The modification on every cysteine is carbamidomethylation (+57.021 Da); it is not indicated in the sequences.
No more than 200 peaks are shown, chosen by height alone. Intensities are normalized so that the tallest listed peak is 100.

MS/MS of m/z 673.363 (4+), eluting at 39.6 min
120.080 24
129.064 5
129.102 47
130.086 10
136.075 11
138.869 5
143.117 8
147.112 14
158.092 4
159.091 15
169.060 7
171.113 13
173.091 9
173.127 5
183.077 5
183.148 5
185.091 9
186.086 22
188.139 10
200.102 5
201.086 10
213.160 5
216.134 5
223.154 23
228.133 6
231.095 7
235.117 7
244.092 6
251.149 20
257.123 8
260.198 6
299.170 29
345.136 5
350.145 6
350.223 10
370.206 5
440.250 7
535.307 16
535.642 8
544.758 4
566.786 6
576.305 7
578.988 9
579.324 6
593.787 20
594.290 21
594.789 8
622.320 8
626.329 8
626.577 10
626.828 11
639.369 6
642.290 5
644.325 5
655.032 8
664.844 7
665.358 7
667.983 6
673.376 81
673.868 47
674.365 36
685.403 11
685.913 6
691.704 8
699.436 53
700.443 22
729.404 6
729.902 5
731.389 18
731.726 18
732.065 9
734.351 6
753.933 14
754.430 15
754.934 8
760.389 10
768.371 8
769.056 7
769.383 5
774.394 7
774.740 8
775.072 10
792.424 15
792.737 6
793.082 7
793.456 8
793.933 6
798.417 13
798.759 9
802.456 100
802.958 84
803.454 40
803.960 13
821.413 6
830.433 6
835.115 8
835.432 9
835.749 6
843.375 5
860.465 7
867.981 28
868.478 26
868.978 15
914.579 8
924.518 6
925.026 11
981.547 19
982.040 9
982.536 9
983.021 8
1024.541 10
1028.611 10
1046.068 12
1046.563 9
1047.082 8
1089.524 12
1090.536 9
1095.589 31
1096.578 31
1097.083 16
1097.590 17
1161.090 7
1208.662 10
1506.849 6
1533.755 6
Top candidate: LGQAETENLMPHDLINSKPISAAIK, 0.99
Mods: none
Formula: C117H196N32O38S
Matched intensity: 58%
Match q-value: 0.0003
Precursor neutral mass: 2689.423 Da
Residues whose order the peaks leave open: L1-G2, D13-I15, S17-K18, P19-A23
Peak assignments:
mz,ion
129.102,y1-H2O+
130.086,y1-NH3+
143.117,a2+
147.112,y1+
158.092,internal GQ-CO
171.113,b2+
173.091,internal AE-CO
183.077,internal AE-H2O
186.086,internal GQ
188.139,internal SK-CO
200.102,internal QA
201.086,internal AE
216.134,internal SK
228.133,internal NL
231.095,internal ET
235.117,internal PH
244.092,internal EN
257.123,internal GQA
260.198,y2+
299.170,b3+
345.136,internal TEN
350.145,internal PHD
350.223,y7++
370.206,b4+
440.250,internal PISAA
535.307,y15+++
535.642,y15+++ isotope
578.988,y16+++
579.324,y16+++ isotope
685.403,y13++
699.436,y7+
700.443,y7+ isotope
731.389,y20+++
731.726,y20+++ isotope
732.065,y20+++ 2nd isotope
753.933,y14++
754.430,y14++ isotope
754.934,y14++ 2nd isotope
774.394,y21+++
793.456,y15-H2O++
793.933,y15-NH3++
802.456,y15++
802.958,y15++ isotope
803.454,y15++ 2nd isotope
803.960,y15++ 3rd isotope
843.375,b8+
867.981,y16++
868.478,y16++ isotope
868.978,y16++ 2nd isotope
914.579,y9+
924.518,y17++
925.026,y17++ isotope
981.547,y18++
982.040,y18++ isotope
982.536,y18++ 2nd isotope
1028.611,y10+
1046.068,y19++
1046.563,y19++ isotope
1096.578,y20++
1097.083,y20++ isotope
1097.590,y20++ 2nd isotope
1161.090,y21++
1506.849,y14+

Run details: The proteins underwent trypsin digestion. Precursors were fragmented using HCD; instrument: Orbitrap Exploris 480.